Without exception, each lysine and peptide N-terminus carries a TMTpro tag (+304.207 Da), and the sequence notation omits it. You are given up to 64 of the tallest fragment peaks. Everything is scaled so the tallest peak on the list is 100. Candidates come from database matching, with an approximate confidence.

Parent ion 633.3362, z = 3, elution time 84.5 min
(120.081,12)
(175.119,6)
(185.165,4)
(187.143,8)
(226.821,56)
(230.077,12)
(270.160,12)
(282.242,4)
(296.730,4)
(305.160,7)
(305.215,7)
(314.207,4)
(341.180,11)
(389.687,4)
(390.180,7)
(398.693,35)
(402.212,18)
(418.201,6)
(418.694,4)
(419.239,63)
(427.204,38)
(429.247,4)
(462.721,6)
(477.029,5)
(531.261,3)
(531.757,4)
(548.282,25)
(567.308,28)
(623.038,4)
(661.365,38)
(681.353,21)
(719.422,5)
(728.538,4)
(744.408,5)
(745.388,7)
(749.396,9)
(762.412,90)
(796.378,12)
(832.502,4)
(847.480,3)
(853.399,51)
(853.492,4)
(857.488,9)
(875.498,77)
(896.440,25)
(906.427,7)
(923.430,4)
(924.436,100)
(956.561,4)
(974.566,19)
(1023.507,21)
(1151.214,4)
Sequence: N[+0.9840]FNDGAVLTIEPFR
Probability: 95%
PTMs: deamidation on N1; Chemical formula: C80[13C]7H133N19[15N]2O26; Calculated mass: 1896.9906 Da; Error: -2.0 ppm; Intensity explained: 73%; Backbone bonds with an ion: 11 of 13; Protein match: Succinate dehydrogenase subunit B (sdhB, Q6MRP9); Residues: 95-108; Species: Bdellovibrio bacteriovorus
Interpreted peaks:
  120.081 immonium F
  175.119 y1
  230.077 int ND
  305.160 y2-NH3
  305.215 intact tag
  314.207 int VLT
  402.212 y3-NH3
  419.239 y3
  429.247 y7-H2O++
  531.261 y4-NH3
  548.282 y4
  567.308 b2
  661.365 y5
  681.353 b3
  744.408 y6-H2O
  745.388 y6-NH3
  762.412 y6
  796.378 b4
  853.399 b5
  857.488 y7-H2O
  875.498 y7
  896.440 a6
  906.427 b6-H2O
  924.436 b6
  956.561 y8-H2O
  974.566 y8
  1023.507 b7

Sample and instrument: Enzyme used for proteolysis: trypsin. MS instrument: Orbitrap Fusion Lumos.